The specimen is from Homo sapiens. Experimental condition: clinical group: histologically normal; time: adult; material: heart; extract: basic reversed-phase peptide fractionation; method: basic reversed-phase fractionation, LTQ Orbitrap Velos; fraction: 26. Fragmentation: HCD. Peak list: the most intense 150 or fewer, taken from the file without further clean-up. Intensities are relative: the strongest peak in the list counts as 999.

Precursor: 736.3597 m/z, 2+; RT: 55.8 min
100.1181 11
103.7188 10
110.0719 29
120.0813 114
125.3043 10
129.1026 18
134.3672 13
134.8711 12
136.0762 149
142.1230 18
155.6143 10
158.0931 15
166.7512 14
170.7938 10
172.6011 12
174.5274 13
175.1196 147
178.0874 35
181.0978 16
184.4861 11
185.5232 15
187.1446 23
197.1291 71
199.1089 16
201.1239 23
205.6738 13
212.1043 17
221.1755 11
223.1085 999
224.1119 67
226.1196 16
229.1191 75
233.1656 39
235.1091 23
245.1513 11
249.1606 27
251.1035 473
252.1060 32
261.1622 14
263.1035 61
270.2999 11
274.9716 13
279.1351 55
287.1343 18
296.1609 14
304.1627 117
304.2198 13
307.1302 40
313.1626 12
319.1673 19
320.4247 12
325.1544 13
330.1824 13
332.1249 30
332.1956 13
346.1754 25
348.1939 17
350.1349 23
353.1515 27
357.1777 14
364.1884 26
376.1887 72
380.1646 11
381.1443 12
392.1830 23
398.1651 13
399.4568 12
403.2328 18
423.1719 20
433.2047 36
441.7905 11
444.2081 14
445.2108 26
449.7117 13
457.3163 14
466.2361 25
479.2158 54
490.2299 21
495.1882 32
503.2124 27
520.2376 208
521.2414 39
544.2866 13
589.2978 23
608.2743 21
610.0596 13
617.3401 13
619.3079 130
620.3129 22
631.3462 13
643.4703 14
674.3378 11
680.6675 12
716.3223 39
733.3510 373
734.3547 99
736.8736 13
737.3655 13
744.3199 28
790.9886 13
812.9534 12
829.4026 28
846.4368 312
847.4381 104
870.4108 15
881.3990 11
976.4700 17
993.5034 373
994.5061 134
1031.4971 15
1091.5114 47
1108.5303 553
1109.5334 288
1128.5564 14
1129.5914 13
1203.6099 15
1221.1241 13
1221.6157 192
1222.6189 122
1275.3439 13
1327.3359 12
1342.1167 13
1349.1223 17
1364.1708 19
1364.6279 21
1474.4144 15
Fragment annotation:
y1 +R: 175.12
y2 +E: 304.16
y3 +E: 433.20
y4 +S: 520.24
y5 +V: 619.31
y6 +N: 733.35
y7 +L: 846.44
y8 +F: 993.50
y9 +D: 1108.53
y10 +I: 1221.62
b2 +SY: 251.10
b3 +I: 364.19
b4 +D: 479.22
y1-NH3: 158.09
y2-NH3: 287.13
y4-NH3: 503.21
y6-NH3: 716.32
y7-NH3: 829.40
y8-NH3: 976.47
y9-NH3: 1091.51
y10-H2O: 1203.61
b3-H2O: 346.18
b5-H2O: 608.27
a2: 223.11
ID-CO internal: 201.12
ID internal: 229.12
FL-CO internal: 233.17
DF-CO internal: 235.11
FL internal: 261.16
DF internal: 263.10
IDF internal: 376.19
YID internal: 392.18
DFLN internal: 490.23
F immonium: 120.08
Y immonium: 136.08
a2 isotope: 224.11
b2 isotope: 252.11
y4 isotope: 521.24
y5 isotope: 620.31
y6 isotope: 734.35
y7 isotope: 847.44
y8 isotope: 994.51
y9 isotope: 1109.53
y10 isotope: 1222.62
Proposed peptides:
* SYIDFLNVSEER (high)
Formula: C65H98N16O23
Monoisotopic mass: 1470.6991 Da
Bond coverage: 10 of 11
From protein: Histone-lysine N-methyltransferase SMYD1 (SMYD1, Q8NB12)
Protein positions: 251-262
Protein's organism: Homo sapiens
Observed mass: 1470.705 Da